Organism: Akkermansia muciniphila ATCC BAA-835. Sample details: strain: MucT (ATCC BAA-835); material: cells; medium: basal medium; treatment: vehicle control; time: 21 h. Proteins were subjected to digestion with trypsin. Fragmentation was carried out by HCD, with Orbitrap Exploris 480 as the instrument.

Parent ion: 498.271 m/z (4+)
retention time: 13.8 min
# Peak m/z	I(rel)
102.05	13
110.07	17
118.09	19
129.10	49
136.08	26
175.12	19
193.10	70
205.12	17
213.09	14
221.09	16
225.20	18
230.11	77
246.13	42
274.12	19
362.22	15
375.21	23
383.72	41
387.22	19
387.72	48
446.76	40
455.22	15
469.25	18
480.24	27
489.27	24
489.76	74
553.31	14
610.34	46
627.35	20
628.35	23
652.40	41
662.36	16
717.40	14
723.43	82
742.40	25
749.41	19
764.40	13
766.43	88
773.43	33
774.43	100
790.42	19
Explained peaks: 118.09 y1 +V, 205.12 y2 +S, 627.35 b5, 764.40 b6 +H, 446.76 b7++ +K, 102.05 imm E, 110.07 imm H
Putative peptide: RLIEDHKPLEKEPAESV
ID confidence: probable
Mods: none | Theoretical neutral mass: 1989.0531 Da | Matched intensity: 11% | Bonds covered: 5 of 16 | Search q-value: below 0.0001 | Protein match: Uncharacterized protein (Amuc_0900, B2UQJ8) | Neutral mass: 1989.055 Da